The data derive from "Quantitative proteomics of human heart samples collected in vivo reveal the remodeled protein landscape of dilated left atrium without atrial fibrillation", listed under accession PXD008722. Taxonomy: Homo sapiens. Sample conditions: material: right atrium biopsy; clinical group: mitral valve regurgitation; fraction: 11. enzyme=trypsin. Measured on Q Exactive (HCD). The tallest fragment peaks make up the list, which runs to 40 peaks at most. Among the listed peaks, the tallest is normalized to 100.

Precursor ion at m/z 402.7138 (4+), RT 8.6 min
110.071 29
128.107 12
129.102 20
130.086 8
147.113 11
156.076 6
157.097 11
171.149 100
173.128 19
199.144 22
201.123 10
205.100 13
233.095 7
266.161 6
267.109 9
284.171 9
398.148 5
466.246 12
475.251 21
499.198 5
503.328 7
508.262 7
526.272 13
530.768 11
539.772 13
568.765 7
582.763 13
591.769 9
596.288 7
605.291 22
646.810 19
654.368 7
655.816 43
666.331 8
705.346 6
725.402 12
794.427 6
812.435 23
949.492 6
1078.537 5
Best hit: VVVTMEHSAKGNAHK (0.99)
Calculated mass: 1606.8250 Da
Explained intensity: 86%
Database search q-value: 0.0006
Source protein: Succinyl-CoA:3-ketoacid coenzyme A transferase 1, mitochondrial (OXCT1, P55809)
Protein positions: 437-451
Precursor neutral mass: 1606.826 Da
Order not shown by the fragments: G11-A13
Annotated peaks:
* 171.149 = a(2)
* 655.816 = y(12)++
* 110.071 = immonium H
* 812.435 = y(8)
* 199.144 = b(2)
* 605.291 = y(11)++
* 475.251 = y(9)++
* 129.102 = y(1)-H2O
* 173.128 = int(VT-CO)
* 646.810 = y(12)-H2O++
* 539.772 = y(10)++
* 205.100 = int(TM-CO)
* 526.272 = y(5)
* 466.246 = y(9)-H2O++
* 725.402 = y(7)
* 530.768 = y(10)-H2O++
* 147.113 = y(1)
* 201.123 = int(VT)
* 284.171 = y(2)
* 267.109 = int(EH)
* 130.086 = y(1)-NH3
* 233.095 = int(TM)
* 654.368 = y(6)
* 596.288 = y(11)-H2O++
* 949.492 = y(9)
* 794.427 = y(8)-H2O
* 266.161 = y(2)-H2O
* 705.346 = y(13)++
* 499.198 = int(TMEH)
* 1078.537 = y(10)
* 398.148 = int(MEH)